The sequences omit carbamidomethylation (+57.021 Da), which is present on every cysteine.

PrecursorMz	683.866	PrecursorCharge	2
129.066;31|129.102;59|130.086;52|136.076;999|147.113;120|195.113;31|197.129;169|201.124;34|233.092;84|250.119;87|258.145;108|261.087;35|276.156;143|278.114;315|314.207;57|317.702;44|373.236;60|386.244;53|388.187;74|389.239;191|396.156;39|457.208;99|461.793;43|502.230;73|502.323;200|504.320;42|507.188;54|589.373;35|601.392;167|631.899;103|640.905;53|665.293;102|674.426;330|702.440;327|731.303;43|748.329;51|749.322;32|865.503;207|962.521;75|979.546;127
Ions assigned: 147.113 (y1 +K), 276.156 (y2 +E), 389.239 (y3 +L), 502.323 (y4 +L), 601.392 (y5 +V), 702.440 (y6 +T), 865.503 (y7 +Y), 979.546 (y8 +N), 388.187 (b3 +[Gln->pyro-Glu]-QIY), 502.230 (b4 +N), 665.293 (b5 +Y), 129.102 (y1-H2O), 130.086 (y1-NH3), 258.145 (y2-H2O), 962.521 (y8-NH3), 748.329 (b6-H2O), 197.129 (a2), 201.124 (TV internal), 250.119 (YN-CO internal), 278.114 (YN internal), 314.207 (TVL internal), 136.076 (imm. Y)
Call: [Gln->pyro-Glu]-QIYNYTVLLEK - almost certain
PTMs: cyclisation to pyroglutamate on the N-terminus; Theoretical neutral mass: 1365.7180 Da; Matched intensity: 76%; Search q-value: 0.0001; Species: Synechocystis sp.; Order taken from the database: Q1-Y3

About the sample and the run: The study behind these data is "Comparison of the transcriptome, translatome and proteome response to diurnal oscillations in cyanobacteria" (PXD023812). The sample originates from Synechocystis sp. PCC 6803 substr. GT-I. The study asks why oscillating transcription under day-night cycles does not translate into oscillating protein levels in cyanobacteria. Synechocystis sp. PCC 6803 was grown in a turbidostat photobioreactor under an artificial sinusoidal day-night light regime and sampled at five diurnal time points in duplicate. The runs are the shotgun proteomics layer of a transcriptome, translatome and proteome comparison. Experimental condition: strain: PCC 6803 substrain GT-I; material: cells; medium: BG-11; setting: turbidostat photobioreactor, artificial day-night light regime, 7% CO2. Proteins were digested with trypsin. Note that the data were acquired on Q Exactive HF with HCD fragmentation.